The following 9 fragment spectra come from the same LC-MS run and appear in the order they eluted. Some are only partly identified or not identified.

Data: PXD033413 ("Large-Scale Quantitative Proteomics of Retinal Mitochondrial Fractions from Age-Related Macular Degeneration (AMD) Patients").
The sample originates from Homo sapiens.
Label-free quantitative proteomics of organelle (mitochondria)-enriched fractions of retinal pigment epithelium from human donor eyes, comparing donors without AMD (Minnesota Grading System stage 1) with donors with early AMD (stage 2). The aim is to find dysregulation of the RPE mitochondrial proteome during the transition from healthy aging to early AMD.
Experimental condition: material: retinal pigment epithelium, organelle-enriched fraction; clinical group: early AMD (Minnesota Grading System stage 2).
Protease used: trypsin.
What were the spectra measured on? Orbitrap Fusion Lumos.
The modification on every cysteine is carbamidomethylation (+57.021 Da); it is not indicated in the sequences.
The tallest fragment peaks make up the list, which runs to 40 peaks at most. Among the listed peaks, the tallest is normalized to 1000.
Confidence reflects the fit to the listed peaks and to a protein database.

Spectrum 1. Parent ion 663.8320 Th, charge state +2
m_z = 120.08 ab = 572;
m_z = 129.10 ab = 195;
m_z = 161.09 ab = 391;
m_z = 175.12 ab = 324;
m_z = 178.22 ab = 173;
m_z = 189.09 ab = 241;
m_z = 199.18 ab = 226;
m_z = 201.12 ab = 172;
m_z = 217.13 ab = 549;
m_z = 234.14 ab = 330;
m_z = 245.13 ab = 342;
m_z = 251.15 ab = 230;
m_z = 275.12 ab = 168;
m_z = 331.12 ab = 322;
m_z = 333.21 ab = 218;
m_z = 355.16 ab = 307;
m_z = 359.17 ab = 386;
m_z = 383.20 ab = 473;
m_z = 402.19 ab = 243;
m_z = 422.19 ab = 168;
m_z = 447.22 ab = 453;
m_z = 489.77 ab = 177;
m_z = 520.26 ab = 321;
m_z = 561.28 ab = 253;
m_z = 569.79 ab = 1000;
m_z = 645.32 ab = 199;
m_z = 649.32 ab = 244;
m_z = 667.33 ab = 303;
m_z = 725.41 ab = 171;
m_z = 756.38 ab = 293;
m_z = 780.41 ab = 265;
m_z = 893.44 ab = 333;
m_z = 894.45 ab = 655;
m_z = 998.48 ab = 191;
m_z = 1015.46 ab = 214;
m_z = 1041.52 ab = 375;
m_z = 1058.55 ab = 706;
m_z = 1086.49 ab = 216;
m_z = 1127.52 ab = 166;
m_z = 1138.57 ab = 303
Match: no peptide assigned

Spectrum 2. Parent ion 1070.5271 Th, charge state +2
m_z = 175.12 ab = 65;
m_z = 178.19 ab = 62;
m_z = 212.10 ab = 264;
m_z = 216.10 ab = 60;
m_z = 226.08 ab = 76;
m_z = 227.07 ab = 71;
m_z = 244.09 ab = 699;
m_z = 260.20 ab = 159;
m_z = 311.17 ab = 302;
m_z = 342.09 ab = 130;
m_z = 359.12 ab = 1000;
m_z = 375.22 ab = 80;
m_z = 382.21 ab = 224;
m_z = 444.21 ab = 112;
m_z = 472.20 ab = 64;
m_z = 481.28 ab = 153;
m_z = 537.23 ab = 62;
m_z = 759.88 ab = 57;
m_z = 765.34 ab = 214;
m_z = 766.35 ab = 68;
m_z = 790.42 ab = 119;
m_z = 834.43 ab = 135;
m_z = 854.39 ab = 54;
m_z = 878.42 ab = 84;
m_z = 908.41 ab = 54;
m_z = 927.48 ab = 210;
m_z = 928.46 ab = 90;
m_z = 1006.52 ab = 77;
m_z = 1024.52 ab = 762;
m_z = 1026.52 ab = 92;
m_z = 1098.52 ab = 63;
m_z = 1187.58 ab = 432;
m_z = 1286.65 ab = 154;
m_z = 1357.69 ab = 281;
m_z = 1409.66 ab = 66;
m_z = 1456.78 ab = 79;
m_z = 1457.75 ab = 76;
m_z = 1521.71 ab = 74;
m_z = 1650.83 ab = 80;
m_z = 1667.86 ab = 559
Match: not identified
Seems to contain ions of: NEDIPNVAVYPHNGMIDLK/2 at m/z 1070.03, with b_2 244.09, y_2 260.20, b_3 359.12, y_3 375.22, y_7 790.42, y_8 927.48, y_9 1024.52, y_10 1187.58, y_11 1286.65, y_12 1357.69, y_15 1667.86

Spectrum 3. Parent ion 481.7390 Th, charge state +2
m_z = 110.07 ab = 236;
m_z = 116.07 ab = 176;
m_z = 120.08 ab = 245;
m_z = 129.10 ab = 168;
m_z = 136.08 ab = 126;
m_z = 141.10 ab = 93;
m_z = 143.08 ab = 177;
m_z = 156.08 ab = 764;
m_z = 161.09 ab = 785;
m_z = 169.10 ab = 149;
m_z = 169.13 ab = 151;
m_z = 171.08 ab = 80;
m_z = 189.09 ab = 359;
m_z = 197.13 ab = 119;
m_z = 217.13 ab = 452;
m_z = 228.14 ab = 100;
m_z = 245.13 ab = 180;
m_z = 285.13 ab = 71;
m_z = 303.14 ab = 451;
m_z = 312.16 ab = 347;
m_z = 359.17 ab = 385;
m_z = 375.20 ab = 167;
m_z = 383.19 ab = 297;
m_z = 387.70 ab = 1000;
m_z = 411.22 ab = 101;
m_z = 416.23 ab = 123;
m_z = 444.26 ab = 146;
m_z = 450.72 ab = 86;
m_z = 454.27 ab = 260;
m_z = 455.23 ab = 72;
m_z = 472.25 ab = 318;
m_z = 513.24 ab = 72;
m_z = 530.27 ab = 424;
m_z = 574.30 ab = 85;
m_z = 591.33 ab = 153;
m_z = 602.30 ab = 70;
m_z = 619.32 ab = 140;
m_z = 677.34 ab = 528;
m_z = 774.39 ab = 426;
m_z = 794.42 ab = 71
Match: unassigned

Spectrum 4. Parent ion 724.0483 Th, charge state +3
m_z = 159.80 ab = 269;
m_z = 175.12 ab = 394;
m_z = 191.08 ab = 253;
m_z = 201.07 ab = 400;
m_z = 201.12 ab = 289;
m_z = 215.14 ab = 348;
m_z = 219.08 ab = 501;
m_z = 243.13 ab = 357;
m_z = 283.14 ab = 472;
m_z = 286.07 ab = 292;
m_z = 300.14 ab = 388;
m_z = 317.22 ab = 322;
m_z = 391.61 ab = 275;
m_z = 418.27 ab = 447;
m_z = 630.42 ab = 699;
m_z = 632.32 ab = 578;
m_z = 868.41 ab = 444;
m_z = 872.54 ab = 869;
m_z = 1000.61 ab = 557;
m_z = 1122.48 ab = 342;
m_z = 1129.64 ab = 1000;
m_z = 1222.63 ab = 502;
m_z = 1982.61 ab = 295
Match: unassigned

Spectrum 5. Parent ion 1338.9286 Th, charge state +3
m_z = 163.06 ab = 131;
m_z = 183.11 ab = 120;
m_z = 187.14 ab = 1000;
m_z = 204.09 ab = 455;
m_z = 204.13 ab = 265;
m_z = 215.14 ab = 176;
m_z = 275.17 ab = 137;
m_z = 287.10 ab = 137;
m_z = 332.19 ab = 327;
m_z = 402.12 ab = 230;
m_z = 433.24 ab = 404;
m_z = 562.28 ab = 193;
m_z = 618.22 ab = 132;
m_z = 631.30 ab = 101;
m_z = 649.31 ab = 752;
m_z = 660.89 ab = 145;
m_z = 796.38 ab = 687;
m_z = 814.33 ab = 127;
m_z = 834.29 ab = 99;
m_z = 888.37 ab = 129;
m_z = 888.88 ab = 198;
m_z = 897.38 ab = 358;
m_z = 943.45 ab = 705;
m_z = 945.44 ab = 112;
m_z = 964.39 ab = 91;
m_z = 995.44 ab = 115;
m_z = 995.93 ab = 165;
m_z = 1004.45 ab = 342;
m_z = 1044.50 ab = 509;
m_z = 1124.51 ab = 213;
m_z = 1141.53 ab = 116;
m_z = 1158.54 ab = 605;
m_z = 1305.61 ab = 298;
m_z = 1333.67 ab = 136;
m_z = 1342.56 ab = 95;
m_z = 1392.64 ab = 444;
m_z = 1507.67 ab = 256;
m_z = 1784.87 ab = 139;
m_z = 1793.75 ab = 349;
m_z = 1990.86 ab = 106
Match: no peptide assigned

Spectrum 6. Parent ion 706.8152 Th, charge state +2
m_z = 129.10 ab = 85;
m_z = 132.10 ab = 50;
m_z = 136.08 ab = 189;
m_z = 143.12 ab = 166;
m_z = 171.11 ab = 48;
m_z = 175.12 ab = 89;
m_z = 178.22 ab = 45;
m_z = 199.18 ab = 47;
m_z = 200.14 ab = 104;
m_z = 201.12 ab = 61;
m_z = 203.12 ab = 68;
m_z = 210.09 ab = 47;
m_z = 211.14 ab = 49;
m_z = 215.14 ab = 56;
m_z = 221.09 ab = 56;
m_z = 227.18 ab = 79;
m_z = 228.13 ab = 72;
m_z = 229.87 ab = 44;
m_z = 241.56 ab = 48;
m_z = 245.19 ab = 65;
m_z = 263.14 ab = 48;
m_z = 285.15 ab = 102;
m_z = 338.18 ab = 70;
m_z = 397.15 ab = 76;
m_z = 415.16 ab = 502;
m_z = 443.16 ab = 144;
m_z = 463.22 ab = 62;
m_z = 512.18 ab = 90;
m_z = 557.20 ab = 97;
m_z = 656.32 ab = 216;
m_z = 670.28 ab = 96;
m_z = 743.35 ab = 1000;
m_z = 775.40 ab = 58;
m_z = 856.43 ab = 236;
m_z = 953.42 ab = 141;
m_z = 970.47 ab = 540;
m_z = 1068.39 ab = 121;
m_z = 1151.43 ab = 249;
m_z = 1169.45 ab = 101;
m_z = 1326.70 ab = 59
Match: unknown

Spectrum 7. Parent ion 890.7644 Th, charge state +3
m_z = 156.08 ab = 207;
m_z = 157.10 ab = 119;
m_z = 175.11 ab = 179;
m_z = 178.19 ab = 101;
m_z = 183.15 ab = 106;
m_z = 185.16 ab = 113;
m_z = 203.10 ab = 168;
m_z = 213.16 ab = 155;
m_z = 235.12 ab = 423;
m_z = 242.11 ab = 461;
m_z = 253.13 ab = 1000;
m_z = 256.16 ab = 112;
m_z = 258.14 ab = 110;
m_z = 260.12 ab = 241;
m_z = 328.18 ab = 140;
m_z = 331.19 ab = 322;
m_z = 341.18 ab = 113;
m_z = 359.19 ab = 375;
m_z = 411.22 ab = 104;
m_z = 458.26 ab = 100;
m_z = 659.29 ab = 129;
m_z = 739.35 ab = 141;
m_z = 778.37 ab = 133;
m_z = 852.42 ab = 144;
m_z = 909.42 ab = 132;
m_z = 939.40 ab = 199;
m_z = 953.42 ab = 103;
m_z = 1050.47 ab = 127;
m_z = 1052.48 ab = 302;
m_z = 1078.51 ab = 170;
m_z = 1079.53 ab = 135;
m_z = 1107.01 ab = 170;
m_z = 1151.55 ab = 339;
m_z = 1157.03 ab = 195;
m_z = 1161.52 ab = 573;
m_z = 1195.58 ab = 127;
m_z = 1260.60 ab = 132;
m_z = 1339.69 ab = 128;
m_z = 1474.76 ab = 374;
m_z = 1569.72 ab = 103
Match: none found

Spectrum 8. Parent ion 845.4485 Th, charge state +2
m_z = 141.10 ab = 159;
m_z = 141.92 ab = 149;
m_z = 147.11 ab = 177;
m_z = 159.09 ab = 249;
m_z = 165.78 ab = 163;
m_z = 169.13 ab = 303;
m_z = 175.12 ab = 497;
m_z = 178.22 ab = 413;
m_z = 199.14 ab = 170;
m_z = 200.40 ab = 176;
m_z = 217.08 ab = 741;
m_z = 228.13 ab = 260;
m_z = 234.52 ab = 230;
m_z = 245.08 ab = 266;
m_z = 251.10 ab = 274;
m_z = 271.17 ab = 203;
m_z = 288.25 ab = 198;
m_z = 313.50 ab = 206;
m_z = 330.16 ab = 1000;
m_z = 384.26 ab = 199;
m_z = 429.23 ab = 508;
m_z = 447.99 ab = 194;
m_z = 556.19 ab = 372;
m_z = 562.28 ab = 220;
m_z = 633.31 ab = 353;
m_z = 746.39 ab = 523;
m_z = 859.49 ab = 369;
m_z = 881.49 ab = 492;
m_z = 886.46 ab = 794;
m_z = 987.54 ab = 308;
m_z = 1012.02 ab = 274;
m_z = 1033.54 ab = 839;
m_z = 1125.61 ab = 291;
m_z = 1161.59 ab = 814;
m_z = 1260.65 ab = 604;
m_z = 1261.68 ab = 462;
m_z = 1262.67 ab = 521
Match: unidentified

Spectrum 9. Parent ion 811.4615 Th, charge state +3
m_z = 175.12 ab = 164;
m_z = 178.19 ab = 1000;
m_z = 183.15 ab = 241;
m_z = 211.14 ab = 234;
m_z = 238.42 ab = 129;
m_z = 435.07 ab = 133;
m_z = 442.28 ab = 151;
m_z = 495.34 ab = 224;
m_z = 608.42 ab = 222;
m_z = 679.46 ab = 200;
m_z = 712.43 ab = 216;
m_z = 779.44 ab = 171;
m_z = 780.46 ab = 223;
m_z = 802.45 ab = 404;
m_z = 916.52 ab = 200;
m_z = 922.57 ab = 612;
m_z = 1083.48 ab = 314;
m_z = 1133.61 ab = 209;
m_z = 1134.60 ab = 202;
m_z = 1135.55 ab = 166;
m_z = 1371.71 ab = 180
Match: not identified